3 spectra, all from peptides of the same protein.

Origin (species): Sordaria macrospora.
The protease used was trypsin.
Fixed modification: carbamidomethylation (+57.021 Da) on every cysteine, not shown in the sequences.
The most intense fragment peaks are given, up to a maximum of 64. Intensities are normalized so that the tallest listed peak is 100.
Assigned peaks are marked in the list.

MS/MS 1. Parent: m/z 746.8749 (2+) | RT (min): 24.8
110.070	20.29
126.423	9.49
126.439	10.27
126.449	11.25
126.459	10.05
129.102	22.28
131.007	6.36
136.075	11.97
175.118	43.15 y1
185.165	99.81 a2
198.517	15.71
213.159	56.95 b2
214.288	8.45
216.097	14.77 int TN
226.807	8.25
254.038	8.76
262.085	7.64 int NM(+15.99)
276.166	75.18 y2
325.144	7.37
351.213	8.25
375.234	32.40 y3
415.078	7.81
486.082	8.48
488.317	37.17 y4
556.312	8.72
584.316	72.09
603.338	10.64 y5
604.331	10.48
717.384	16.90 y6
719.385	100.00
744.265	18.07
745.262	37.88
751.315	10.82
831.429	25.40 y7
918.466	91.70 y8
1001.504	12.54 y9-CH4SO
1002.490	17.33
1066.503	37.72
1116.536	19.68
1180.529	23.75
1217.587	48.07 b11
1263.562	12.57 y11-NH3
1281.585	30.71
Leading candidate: IVTNM(+15.99)SNNDLVTR (firm, 99%)

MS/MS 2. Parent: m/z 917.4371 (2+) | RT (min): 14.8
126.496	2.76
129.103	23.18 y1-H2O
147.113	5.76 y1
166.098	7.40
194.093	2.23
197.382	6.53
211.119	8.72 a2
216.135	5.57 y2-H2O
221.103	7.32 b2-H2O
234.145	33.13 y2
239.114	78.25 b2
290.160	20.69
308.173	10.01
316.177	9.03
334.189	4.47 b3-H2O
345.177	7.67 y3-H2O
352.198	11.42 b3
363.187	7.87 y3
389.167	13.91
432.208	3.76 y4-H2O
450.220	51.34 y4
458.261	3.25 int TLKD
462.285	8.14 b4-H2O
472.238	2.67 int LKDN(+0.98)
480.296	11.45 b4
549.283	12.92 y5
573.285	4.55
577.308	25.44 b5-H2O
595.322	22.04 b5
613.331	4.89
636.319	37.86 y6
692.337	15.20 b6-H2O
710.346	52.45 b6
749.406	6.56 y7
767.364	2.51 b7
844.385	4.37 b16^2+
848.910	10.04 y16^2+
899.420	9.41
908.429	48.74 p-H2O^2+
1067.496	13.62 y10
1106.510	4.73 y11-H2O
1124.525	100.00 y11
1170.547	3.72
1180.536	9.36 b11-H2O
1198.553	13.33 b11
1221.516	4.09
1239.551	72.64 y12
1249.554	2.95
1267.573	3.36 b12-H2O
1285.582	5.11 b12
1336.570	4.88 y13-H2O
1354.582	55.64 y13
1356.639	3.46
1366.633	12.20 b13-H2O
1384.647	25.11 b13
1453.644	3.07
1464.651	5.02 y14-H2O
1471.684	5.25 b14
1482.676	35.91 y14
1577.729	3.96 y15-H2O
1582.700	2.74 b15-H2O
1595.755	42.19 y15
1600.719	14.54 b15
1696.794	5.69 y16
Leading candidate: HTLKDN(+0.98)GGTCISVSESK (firm, 99%)

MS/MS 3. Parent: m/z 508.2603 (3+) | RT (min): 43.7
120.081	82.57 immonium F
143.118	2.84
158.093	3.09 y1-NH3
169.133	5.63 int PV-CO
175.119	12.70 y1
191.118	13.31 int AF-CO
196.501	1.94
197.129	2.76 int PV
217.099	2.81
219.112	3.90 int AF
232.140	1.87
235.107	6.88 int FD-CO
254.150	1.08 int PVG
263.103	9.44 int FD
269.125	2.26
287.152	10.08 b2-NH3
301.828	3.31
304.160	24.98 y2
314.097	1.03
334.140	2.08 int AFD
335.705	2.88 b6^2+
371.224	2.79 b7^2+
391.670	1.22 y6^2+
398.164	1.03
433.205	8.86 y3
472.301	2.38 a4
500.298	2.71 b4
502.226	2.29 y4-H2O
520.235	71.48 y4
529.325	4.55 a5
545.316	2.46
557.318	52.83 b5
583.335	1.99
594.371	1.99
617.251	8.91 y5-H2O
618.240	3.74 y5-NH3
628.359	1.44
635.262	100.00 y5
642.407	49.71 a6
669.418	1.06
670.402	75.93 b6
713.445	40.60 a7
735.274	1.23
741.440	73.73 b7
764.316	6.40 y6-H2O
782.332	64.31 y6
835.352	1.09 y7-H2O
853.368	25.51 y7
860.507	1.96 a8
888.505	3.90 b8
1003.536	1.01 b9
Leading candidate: FRPVGLAFDSEER (firm, 99%)

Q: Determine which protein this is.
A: Pyrroloquinoline quinone-dependent pyranose dehydrogenase beta-propeller domain-containing protein (SMACR_09305, A0A8S8ZWW0).

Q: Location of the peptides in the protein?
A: HTLKDNGGTCISVSESK (76-92), IVTNMSNNDLVTR (139-151), FRPVGLAFDSEER (408-420).

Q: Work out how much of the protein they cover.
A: They account for 43 of the protein's 492 residues (9%).